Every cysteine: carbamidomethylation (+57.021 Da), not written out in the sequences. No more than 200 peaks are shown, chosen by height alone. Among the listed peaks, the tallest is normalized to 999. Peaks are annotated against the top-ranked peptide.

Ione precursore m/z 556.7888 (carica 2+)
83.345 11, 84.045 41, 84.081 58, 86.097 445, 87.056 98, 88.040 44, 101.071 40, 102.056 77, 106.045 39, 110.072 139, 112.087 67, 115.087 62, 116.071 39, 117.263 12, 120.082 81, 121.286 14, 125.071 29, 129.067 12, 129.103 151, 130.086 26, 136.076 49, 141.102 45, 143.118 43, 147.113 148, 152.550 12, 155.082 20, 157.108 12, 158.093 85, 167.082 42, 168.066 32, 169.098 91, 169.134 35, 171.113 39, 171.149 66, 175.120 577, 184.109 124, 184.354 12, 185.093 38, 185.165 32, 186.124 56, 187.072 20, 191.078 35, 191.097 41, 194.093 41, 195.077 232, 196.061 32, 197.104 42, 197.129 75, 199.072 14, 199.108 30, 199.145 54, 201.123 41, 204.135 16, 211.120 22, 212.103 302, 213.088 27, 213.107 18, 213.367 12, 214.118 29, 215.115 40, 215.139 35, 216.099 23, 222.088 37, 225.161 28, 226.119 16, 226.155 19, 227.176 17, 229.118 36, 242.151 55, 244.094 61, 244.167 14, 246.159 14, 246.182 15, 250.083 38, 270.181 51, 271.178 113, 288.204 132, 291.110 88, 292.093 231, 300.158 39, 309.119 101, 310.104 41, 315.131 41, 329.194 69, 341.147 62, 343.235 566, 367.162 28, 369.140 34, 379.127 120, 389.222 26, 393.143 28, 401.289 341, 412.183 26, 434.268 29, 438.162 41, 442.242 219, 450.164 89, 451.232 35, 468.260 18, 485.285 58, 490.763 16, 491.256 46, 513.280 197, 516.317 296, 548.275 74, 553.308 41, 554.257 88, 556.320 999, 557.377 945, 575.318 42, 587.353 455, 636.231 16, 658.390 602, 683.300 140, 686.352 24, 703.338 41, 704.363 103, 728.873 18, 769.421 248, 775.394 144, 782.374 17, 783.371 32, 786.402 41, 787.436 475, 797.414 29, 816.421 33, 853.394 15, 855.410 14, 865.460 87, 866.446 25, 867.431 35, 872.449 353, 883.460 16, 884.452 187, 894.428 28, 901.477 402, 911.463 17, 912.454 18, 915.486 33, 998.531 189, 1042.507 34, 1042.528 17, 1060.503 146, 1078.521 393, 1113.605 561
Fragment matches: 175.12 y1+ +R, 288.20 y2+ +I, 401.29 y3+ +I, 516.32 y4+ +D, 587.35 y5+ +A, 658.39 y6+ +A, 787.44 y7+ +E, 901.48 y8+ +N, 998.53 y9+ +P, 212.10 b2+ +NP, 157.11 y1-H2O+, 158.09 y1-NH3+, 271.18 y2-NH3+, 769.42 y7-H2O+, 883.46 y8-H2O+, 884.45 y8-NH3+, 442.24 y8-H2O++, 490.76 y9-H2O++, 491.26 y9-NH3++, 194.09 b2-H2O+, 195.08 b2-NH3+, 309.12 b3-NH3+, 438.16 b4-NH3+, 87.06 a1+, 184.11 a2+, 548.28 precursor-NH3++, 187.07 internal AD, 201.12 internal DI-CO, 216.10 internal NE-CO, 227.18 internal II, 229.12 internal DI, 244.09 internal NE, 300.16 internal ADI, 315.13 internal NEA, 341.15 internal PNE, 412.18 internal PNEA, 84.05 imm(E-H2O), 86.10 imm(L/I), 88.04 imm(D), 102.06 imm(E), 112.09 imm(R-NH3), 213.11 b2+ iso1
Peptide candidates:
* NPNEAADIIR: high, 99%
Elemental formula: C46H77N15O17 | Intensity explained: 43% | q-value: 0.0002 | Protein: DNA gyrase subunit B (gyrBR2, A0ABY3Z3I6) | Position in protein: 409-418 | Protein's organism: Streptomyces rimosus | Neutral mass: 1111.563 Da

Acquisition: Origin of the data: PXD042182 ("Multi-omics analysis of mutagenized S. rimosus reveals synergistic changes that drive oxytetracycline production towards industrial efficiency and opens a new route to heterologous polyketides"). Organism(s): Streptomyces rimosus subsp. rimosus. Digestion protease: trypsin. MS used: Q Exactive HF. The peak lists were processed by MaxQuant, which moves fragments of known charge to their 1+ m/z.